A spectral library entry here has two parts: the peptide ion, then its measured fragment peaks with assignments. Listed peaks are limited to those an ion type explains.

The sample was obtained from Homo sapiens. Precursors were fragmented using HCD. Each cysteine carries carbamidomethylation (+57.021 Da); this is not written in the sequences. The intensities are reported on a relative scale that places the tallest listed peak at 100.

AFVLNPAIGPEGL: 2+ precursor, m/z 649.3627
120.081,"31" <immonium F>
127.087,"27" <int. GP-CO>
132.102,"29" <y1+>
141.103,"6" <int. PA-CO>
155.082,"46" <int. GP>
169.061,"3" <int. EG-H2O>
169.098,"14" <int. PA>
171.113,"5" <y2-H2O+>
185.165,"9" <int. VL-CO>
187.072,"21" <int. EG>
189.124,"35" <y2+>
191.118,"54" <a2+>
199.108,"13" <int. PE-CO>
212.104,"9" <int. NP>
213.160,"9" <int. VL>
219.113,"100" <b2+>
219.149,"6" <int. FV-CO>
227.103,"33" <int. PE>
228.135,"10" <int. LN>
247.144,"7" <int. FV>
266.114,"12" <int. GPE-H2O>
282.182,"13" <int. PAI>
283.140,"12" <int. NPA>
284.125,"58" <int. GPE>
300.155,"10" <y3-H2O+>
318.182,"56" <b3+>
327.204,"12" <int. VLN>
339.204,"4" <int. PAIG>
341.146,"18" <int. GPEG>
360.230,"3" <int. FVL>
396.225,"9" <int. LNPA>
397.209,"14" <y4-H2O+>
403.271,"3" <a4+>
415.221,"41" <y4+>
431.267,"7" <b4+>
454.231,"16" <y5-H2O+>
472.241,"88" <y5+>
528.279,"7" <b5-NH3+>
545.310,"6" <b5+>
565.297,"8" <int. PAIGPE>
567.317,"3" <y6-H2O+>
585.323,"17" <y6+>
625.332,"3" <b6-NH3+>
656.369,"3" <y7+>
696.372,"11" <b7-NH3+>
713.399,"5" <b7+>
735.404,"5" <y8-H2O+>
753.415,"36" <y8+>
809.458,"4" <b8-NH3+>
826.489,"4" <b8+>
866.478,"3" <b9-NH3+>
867.463,"3" <y9+>
883.505,"4" <b9+>
Probability: 99%

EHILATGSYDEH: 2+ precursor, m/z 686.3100
110.072,"19" <immonium H>
156.077,"27" <y1+>
223.155,"3" <int. HI-CO>
239.114,"2" <a2+>
249.098,"96" <b2-H2O+>
251.150,"4" <int. HI>
267.109,"100" <b2+>
285.119,"16" <y2+>
362.182,"51" <b3-H2O+>
380.193,"93" <b3+>
400.146,"11" <y3+>
465.282,"3" <a4+>
475.266,"24" <b4-H2O+>
493.277,"13" <b4+>
536.317,"3" <a5+>
546.302,"15" <b5-H2O+>
563.211,"6" <y4+>
564.313,"15" <b5+>
647.350,"4" <b6-H2O+>
650.242,"7" <y5+>
665.362,"6" <b6+>
677.308,"6" <p-H2O++>
689.250,"3" <y6-H2O+>
707.263,"27" <y6+>
790.300,"5" <y7-H2O+>
808.311,"43" <y7+>
861.336,"9" <y8-H2O+>
879.348,"44" <y8+>
974.418,"8" <y9-H2O+>
992.431,"53" <y9+>
1087.506,"6" <b10+>
1105.516,"28" <y10+>
1216.545,"3" <b11+>
Probability: 99%

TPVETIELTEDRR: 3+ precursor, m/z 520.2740
158.092,"2" <y1-NH3+>
166.113,"11" <y2++>
169.133,"23" <int. PV-CO>
171.112,"20" <a2+>
175.118,"21" <y1+>
181.097,"2" <b2-H2O+>
187.144,"4" <int. TI-CO>
197.128,"11" <int. PV>
199.107,"13" <b2+>
201.123,"5" <int. VE-CO>
215.139,"2" <int. TI>
223.628,"2" <y3++>
229.118,"4" <int. VE>
243.134,"2" <int. IE>
298.177,"5" <b3+>
326.170,"5" <int. PVE>
331.219,"20" <y2+>
395.215,"5" <y6++>
427.218,"5" <b4+>
459.735,"2" <y7++>
486.591,"63" <y12+++>
514.268,"7" <p-H2O+++>
514.606,"8" <p-H2O+++ isotope>
516.277,"7" <y8++>
528.268,"2" <b5+>
566.801,"38" <y9++>
622.317,"15" <y10-H2O++>
631.321,"100" <y10++>
658.330,"2" <y5-H2O+>
659.314,"5" <y5-NH3+>
669.341,"2" <int. PVETIE>
680.855,"94" <y11++>
729.381,"33" <y12++>
901.438,"2" <y7-NH3+>
918.456,"2" <y7+>
Probability: 99%

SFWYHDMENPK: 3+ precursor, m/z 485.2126
110.072,"13" <immonium H>
120.081,"31" <immonium F>
129.102,"8" <y1-H2O+>
130.086,"3" <y1-NH3+>
136.076,"8" <immonium Y>
147.113,"5" <y1+>
159.092,"29" <immonium W>
207.113,"100" <a2+>
226.155,"5" <y2-H2O+>
235.107,"8" <b2+>
244.165,"19" <y2+>
253.093,"6" <int. HD>
273.134,"2" <int. YH-CO>
301.129,"10" <int. YH>
306.159,"3" <int. FW-CO>
322.155,"13" <int. WY-CO>
334.155,"3" <int. FW>
341.182,"3" <y3-NH3+>
350.149,"2" <int. WY>
358.208,"5" <y3+>
416.155,"3" <int. YHD>
435.692,"43" <y7++>
513.178,"1" <int. HDME>
517.224,"14" <y8++>
601.260,"1" <y5-NH3+>
601.750,"13" <y9-NH3++>
610.266,"16" <y9++>
618.291,"9" <y5+>
683.794,"3" <y10++>
733.315,"23" <y6+>
852.368,"2" <y7-H2O+>
870.377,"21" <y7+>
1033.443,"6" <y8+>
Probability: 99%

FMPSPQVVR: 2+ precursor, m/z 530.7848
120.081,"15" <immonium F>
157.097,"14" <int. PS-CO>
175.119,"6" <y1+>
185.092,"20" <int. PS>
226.119,"3" <int. PQ>
251.121,"49" <a2+>
279.116,"7" <b2+>
291.174,"2" <y5-NH3++>
299.687,"46" <y5++>
325.186,"2" <int. PQV>
334.199,"1" <y6-H2O++>
343.204,"5" <y6++>
373.256,"4" <y3+>
391.729,"33" <y7++>
457.249,"2" <y8++>
501.315,"3" <y4+>
581.346,"3" <y5-NH3+>
598.367,"46" <y5+>
685.398,"16" <y6+>
765.431,"2" <y7-NH3+>
782.451,"100" <y7+>
Probability: 99%